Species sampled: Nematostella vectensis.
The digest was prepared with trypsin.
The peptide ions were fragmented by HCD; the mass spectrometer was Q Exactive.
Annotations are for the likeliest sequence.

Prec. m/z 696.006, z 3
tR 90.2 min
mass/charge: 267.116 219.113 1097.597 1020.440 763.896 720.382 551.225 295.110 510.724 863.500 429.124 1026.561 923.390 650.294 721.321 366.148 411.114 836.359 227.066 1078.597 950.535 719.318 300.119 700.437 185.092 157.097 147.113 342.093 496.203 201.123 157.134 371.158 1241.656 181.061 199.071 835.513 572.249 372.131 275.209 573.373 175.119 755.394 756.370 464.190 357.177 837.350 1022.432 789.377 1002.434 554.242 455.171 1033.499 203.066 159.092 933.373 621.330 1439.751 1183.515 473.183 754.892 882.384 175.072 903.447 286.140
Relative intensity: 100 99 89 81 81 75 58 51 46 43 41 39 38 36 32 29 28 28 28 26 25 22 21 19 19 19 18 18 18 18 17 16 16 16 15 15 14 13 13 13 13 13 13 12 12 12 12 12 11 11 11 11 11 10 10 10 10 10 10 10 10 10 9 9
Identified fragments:
763.896,y13++
720.382,y12++
429.124,b4-H2O
227.066,b2-H2O
1078.597,y9
950.535,y8
147.113,y1
342.093,b3-H2O
1241.656,y10
835.513,y7
275.209,y2
573.373,y5
755.394,y13-NH3++
621.330,y10++
1439.751,y12
754.892,y13-H2O++
286.140,int(SPT)
Potential peptides: {"EDDSISPTYQDYVNALKK": "very high, 99%"}
Calculated mass: 2084.9902 Da; Matched intensity: 25%; Cleavages seen: 9 of 17; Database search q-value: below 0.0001; Taxon: Nematostella vectensis; Observed mass: 2084.996 Da; Stretches of unproven order: E1-I5, P7-T8, Y12-V13, N14-L16